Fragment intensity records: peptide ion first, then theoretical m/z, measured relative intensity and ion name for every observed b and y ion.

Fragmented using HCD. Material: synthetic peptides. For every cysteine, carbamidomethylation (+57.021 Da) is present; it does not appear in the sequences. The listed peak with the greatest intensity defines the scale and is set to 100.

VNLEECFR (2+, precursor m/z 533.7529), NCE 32
175.119 19 y1
214.119 70 b2
322.187 9 y2
327.203 8 b3
427.197 4 y6(2+)
482.218 32 y3
484.219 2 y7(2+)
611.261 67 y4
740.303 79 y5
853.387 100 y6
967.430 52 y7

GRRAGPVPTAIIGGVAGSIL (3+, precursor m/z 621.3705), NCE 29
132.102 18 y1
245.186 17 y2
332.218 1 y3
347.709 1 b7(2+)
389.239 1 y4
460.277 2 y5
482.278 2 b10(2+)
498.290 1 b5
538.820 14 b11(2+)
595.362 15 b12(2+)
623.873 9 b13(2+)
652.383 93 b14(2+)
701.917 90 b15(2+)
737.436 29 b16(2+)
765.947 33 b17(2+)
786.472 4 y9
809.463 100 b18(2+)
866.005 23 b19(2+)

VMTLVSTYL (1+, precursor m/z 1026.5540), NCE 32
231.116 55 b2
295.165 18 y2
332.164 100 b3
445.248 66 b4
544.316 19 b5

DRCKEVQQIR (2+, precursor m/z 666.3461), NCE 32
175.119 18 y1
272.135 5 b2
288.203 3 y2
432.166 2 b3
522.748 2 b8(2+)
530.782 4 y8(2+)
544.320 3 y4
608.833 100 y9(2+)
643.389 10 y5
689.304 6 b5
772.431 4 y6
788.372 3 b6
900.526 5 y7
916.431 4 b7
1044.489 3 b8
1060.557 10 y8
1157.573 4 b9

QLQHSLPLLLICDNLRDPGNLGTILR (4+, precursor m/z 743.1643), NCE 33
175.119 6 y1
242.150 3 b2
288.203 2 y2
336.724 1 y6(2+)
354.195 4 b6(2+)
401.287 2 y3
402.722 19 b7(2+)
459.264 19 b8(2+)
502.335 5 y4
515.806 28 b9(2+)
559.356 23 y5
571.962 1 y15(3+)
572.348 6 b10(2+)
594.299 5 b5
606.346 7 y11(2+)
609.656 2 y16(3+)
662.888 4 y12(2+)
672.440 4 y6
707.383 27 b6
719.910 17 y13(2+)
777.423 23 y14(2+)
786.483 2 y7
804.434 2 b21(3+)
804.436 2 b7
843.505 1 y8
857.439 100 y15(2+)
913.981 67 y16(2+)
917.520 25 b8
940.557 19 y9
970.523 37 y17(2+)
1015.546 3 b17(2+)
1027.065 14 y18(2+)
1030.604 20 b9
1055.584 3 y10
1083.607 3 y19(2+)
1132.133 3 y20(2+)
1143.688 9 b10
1149.605 3 b20(2+)

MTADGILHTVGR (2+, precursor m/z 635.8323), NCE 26
175.119 5 y1
232.140 22 y2
233.095 38 b2
304.133 4 b3
331.209 15 y3
341.703 3 y6(2+)
398.245 2 y7(2+)
419.159 31 b4
426.756 53 y8(2+)
432.257 41 y4
476.181 10 b5
484.270 23 y9(2+)
519.788 73 y10(2+)
569.315 80 y5
570.312 77 y11(2+)
589.265 20 b6
682.399 100 y6
702.349 9 b7
795.484 12 y7
839.408 17 b8
852.505 46 y8
940.456 8 b9
967.532 30 y9
1038.569 46 y10
1096.546 3 b11
1139.617 12 y11

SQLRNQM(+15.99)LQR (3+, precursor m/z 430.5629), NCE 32
175.119 32 y1
216.098 46 b2
243.145 1 b4(2+)
282.152 3 y4(2+)
300.167 4 b5(2+)
303.178 30 y2
364.196 6 b6(2+)
416.262 45 y3
481.253 22 y7(2+)
485.283 7 b4
537.795 100 y8(2+)
563.297 15 y4
599.326 12 b5
601.825 11 y9(2+)
691.356 3 y5
727.385 8 b6
805.398 5 y6
874.420 2 b7

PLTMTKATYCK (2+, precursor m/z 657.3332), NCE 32
147.113 19 y1
211.144 52 b2
307.143 32 y2
312.192 41 b3
436.221 2 y7(2+)
443.232 3 b4
470.207 16 y3
501.741 9 y8(2+)
504.265 2 b9(2+)
544.280 3 b5
552.265 51 y9(2+)
571.254 19 y4
608.807 31 y10(2+)
642.292 32 y5
743.412 3 b7
770.387 24 y6
844.460 4 b8
871.434 47 y7
1002.475 43 y8
1007.523 3 b9
1103.522 100 y9
1167.554 4 b10
1216.606 17 y10

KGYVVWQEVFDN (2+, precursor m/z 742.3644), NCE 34
133.061 100 y1
186.124 4 b2
248.088 90 y2
349.187 15 b3
367.205 6 b6(2+)
395.156 32 y3
431.235 11 b7(2+)
448.255 46 b4
494.225 5 y4
495.756 8 b8(2+)
547.324 80 b5
623.267 2 y5
733.403 40 b6
861.462 29 b7
990.504 84 b8
1089.573 46 b9
1236.641 10 b10
1351.668 6 b11

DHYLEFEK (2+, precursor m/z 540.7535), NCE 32
147.113 24 y1
253.093 100 b2
276.155 10 y2
416.156 37 b3
423.224 20 y3
483.240 21 y7(2+)
529.241 10 b4
552.266 11 y4
658.283 21 b5
665.350 23 y5
805.352 9 b6
828.414 51 y6
934.394 4 b7
965.473 1 y7

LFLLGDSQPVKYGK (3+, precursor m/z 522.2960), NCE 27
147.113 21 y1
204.134 9 y2
261.160 60 b2
346.211 5 y6(2+)
367.198 10 y3
374.244 20 b3
453.756 7 y8(2+)
495.293 9 y4
511.269 7 y9(2+)
539.780 59 y10(2+)
596.322 70 y11(2+)
652.864 100 y12(2+)
691.414 38 y6
726.398 25 y13(2+)
906.504 4 y8
1021.531 3 y9